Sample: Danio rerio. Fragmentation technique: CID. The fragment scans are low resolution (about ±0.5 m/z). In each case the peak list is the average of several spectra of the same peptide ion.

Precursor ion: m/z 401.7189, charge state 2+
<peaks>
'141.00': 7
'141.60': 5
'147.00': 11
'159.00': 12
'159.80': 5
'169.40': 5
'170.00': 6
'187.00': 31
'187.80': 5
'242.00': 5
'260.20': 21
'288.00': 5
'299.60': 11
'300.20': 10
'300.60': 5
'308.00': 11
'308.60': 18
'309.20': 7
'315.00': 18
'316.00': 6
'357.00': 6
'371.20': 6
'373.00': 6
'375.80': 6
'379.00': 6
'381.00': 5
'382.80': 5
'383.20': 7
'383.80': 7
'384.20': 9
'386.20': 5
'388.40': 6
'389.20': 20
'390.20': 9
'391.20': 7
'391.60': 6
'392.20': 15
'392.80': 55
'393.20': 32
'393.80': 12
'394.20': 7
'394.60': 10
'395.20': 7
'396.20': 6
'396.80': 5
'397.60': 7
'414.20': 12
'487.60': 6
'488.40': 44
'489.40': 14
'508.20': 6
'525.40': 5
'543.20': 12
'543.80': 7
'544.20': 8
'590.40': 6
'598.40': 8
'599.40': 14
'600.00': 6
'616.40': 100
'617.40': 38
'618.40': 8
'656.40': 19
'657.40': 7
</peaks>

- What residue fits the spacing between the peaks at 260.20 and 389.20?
  The spacing of 129.00 matches glutamate (E), whose residue mass is 129.04.

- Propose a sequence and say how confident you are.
  GEQVEIK (confidence 99%)

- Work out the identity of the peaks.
  147.00 y1 +K
260.20 y2 +I
389.20 y3 +E
488.40 y4 +V
616.40 y5 +Q
308.60 y5++
187.00 b2 +GE
315.00 b3 +Q
414.20 b4 +V
543.20 b5 +E
656.40 b6 +I
371.20 y3-H2O
598.40 y5-H2O
599.40 y5-NH3
159.00 a2
392.80 parent-H2O++
489.40 y4 isotope
617.40 y5 isotope
657.40 b6 isotope

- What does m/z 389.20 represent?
  Peak at m/z 389.20, assigned y3: the last 3 residues (EIK), charge 1+.

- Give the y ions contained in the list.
  y1, y2, y3, y4 and y5.

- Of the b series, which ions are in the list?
  b2, b3, b4, b5 and b6.